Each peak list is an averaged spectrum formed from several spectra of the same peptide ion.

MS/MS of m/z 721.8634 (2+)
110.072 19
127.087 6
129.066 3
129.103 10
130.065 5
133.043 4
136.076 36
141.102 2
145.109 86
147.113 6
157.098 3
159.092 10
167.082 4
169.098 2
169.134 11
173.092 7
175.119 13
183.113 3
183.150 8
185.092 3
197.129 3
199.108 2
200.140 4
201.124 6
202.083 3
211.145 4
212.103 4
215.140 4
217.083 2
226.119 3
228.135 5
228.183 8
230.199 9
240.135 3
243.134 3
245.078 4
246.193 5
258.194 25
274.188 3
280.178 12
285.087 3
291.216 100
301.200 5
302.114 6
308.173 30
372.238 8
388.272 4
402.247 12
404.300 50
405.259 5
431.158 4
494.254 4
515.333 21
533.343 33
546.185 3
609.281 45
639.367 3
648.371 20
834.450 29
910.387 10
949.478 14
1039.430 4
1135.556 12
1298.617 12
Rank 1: (itraq4)-YWDWDELK(itraq4) - confident
Elemental formula: C64[13C]6H95N13[15N]2O18; Monoisotopic mass: 1441.7122 Da; Intensity explained: 69%; Cleavages seen: 7 of 7; Order not fixed by the main ion series: none
Ion assignments: 136.076 imm(Y), 145.109 intact tag, 159.092 imm(W), 215.140 internal-EL-CO, 217.083 internal-DE-CO, 243.134 internal-EL, 245.078 internal-DE, 274.188 y1-NH3, 280.178 a1, 291.216 y1, 302.114 internal-WD, 308.173 b1, 404.300 y2, 431.158 internal-WDE, 494.254 b2, 515.333 y3-H2O, 533.343 y3, 546.185 internal-DWDE, 609.281 b3, 648.371 y4, 834.450 y5, 910.387 b5, 949.478 y6, 1039.430 b6, 1135.556 y7

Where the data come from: Source species: Plasmodium falciparum. Precursors were fragmented using HCD.